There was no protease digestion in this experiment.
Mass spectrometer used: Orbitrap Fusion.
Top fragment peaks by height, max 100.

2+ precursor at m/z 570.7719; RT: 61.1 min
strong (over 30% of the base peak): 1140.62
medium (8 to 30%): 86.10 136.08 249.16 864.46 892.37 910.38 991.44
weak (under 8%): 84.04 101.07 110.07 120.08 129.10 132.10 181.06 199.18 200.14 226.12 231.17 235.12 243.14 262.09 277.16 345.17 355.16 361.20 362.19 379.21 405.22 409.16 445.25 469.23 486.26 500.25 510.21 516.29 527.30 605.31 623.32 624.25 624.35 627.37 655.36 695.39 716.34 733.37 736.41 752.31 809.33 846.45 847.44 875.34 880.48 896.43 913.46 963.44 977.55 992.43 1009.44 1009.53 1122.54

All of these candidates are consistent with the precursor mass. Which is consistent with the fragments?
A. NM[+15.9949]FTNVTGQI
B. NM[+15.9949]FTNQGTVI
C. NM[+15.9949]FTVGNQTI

Which one? B, NM[+15.9949]FTNQGTVI. Per candidate, the matched b and y ions number 6 for A, 10 for B and 6 for C.

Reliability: very high
Fragment ions: Q-17 immonium = 84.04, L/I immonium = 86.10, Q immonium = 101.07, F immonium = 120.08, y1 = 132.10, y2 = 231.17, b2 = 262.09, b3 = 409.16, b4 = 510.21, b5 = 624.25, b6 = 752.31, b7 = 809.33, b8-18 = 892.37, b8 = 910.38, b9-18 = 991.44, b9-17 = 992.43, b9 = 1009.44
Probable co-eluting peptide: YLQIHPQEL [z=2] - b2 = 277.16, b3 = 405.22, y4 = 486.26, y5 = 623.32, b5 = 655.36, y6 = 736.41, y7 = 864.46, b7 = 880.48, y8 = 977.55